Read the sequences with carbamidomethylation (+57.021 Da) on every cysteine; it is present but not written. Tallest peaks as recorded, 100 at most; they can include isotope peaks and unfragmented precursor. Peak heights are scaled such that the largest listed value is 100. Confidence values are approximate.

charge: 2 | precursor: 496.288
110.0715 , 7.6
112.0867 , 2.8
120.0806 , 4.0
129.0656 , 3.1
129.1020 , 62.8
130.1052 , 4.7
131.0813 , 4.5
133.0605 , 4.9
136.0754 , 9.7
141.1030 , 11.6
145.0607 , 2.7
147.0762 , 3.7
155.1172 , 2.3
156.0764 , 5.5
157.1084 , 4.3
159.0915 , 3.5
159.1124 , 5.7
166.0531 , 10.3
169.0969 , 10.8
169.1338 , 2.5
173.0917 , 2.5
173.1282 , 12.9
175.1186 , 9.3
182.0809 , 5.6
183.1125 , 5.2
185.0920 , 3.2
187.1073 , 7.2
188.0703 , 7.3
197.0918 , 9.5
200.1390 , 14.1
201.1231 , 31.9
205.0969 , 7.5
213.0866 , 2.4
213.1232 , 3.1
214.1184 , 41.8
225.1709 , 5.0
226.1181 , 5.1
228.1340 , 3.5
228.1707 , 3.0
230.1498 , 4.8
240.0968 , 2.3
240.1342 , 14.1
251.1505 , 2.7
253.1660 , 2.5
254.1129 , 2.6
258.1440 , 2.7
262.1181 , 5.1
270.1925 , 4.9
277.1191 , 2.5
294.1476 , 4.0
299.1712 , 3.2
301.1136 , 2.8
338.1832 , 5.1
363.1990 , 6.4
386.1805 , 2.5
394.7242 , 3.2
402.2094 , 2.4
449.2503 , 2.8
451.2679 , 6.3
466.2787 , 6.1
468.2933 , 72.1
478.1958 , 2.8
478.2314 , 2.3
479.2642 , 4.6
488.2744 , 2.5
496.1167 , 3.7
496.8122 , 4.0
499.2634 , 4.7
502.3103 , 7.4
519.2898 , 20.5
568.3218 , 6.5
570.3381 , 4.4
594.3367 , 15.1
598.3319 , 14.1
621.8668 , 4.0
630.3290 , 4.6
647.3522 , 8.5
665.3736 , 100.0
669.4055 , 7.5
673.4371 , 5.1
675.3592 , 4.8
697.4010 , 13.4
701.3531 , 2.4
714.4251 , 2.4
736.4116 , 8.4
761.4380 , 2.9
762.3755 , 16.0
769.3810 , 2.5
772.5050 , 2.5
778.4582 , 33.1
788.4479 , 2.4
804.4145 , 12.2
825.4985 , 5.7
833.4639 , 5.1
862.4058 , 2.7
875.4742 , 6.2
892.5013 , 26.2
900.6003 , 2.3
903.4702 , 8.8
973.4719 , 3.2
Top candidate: VNIAQKRY
How sure: 0.99
Alternative assignments: nothing close
Modifications: none | Chemical formula: C44H74N14O12 | Bond coverage: 7 of 7 | Source protein: Large ribosomal subunit protein uL4 (rpl-4, O02056) | Location: 114-121 | Protein's organism: Caenorhabditis elegans | Measured neutral mass: 990.561 Da | Termini: one end was not made by the enzyme | Residues the ladder does not order: none
Fragment assignments:
ion	m/z
immonium R-NH3	112.0867
immonium Y	136.0754
y1+	182.0809
b2-NH3+	197.0918
b2+	214.1184
internal NIA	299.1712
y2+	338.1832
y3-NH3+	449.2503
y3+	466.2787
y4+	594.3367
y5+	665.3736
y6-NH3+	761.4380
y6+	778.4582
y7-NH3+	875.4742
y7+	892.5013

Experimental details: Sample species: Caenorhabditis elegans. Sample details: strain: syp-4::ha(ie29); gfp::cosa-1(meIs8); genotype: HA-tagged SYP-4, GFP-tagged COSA-1; material: meiotic nuclei from germline; time: young adult (48 hours after L1); medium: peptone-enriched nematode growth medium with E. coli OP50; treatment: bait: anti-HA antibody (SYP-4::HA); extract: anti-HA immunoprecipitation, in-gel digestion. The peptides come from proteins digested with chymotrypsin.